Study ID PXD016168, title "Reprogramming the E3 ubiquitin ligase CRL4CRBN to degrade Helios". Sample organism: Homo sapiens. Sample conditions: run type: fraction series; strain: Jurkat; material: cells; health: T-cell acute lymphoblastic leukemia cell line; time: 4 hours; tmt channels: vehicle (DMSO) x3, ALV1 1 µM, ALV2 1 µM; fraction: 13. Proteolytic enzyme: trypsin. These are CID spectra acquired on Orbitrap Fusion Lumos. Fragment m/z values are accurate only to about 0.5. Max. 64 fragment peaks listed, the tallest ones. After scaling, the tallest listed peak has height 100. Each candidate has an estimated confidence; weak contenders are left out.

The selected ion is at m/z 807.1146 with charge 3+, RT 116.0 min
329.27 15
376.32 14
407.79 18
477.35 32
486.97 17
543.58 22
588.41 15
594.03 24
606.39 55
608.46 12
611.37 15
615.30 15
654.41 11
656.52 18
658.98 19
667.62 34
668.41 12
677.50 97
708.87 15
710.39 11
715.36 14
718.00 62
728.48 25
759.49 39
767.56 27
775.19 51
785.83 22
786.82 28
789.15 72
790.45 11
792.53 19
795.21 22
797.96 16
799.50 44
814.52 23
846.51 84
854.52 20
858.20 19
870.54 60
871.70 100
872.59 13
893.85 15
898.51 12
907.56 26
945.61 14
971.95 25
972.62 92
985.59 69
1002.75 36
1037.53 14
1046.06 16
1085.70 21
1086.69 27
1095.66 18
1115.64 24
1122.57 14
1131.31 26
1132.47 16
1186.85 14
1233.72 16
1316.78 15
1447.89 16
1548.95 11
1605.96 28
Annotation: y1 at 376.32, y2 at 477.35, y3 at 606.39, y4 at 677.50, y5 at 814.52, y5^2+ at 407.79, y7 at 972.62, y7^2+ at 486.97, y8 at 1085.70, y9^2+ at 594.03, y10^2+ at 667.62, y11^2+ at 718.00, y14^2+ at 846.51, y18^2+ at 1046.06, b1 at 329.27, b4 at 615.30, b5 at 728.48, b6 at 799.50, b7 at 870.54, b8 at 985.59, b9 at 1086.69, b10 at 1233.72, b12 at 1447.89, b13 at 1548.95, b13^2+ at 775.19, b14 at 1605.96, b16^2+ at 907.56, b17^2+ at 971.95, y3-H2O at 588.41, y6-NH3 at 854.52, b5-H2O at 710.39, b10-H2O^2+ at 608.46, b16-H2O^2+ at 898.51, y6 or b15^2+ at 871.70, b11-H2O or y10-NH3 at 1316.78
Best hit: (tmt)-VQASLAAN(deam)TFTITGHAETK(tmt)
Assignment confidence: secure, 99%
Alternative assignments: none in contention
Mods: a TMT 6/10/11-plex tag on the N-terminus, deamidation on N8 and a TMT 6/10/11-plex tag on K19 | Elemental formula: C101[13C]8H177N25[15N]2O34 | Explained intensity: 66% | Organism: Homo sapiens | Observed mass: 2418.322 Da | Stretches of unproven order: Q2-S4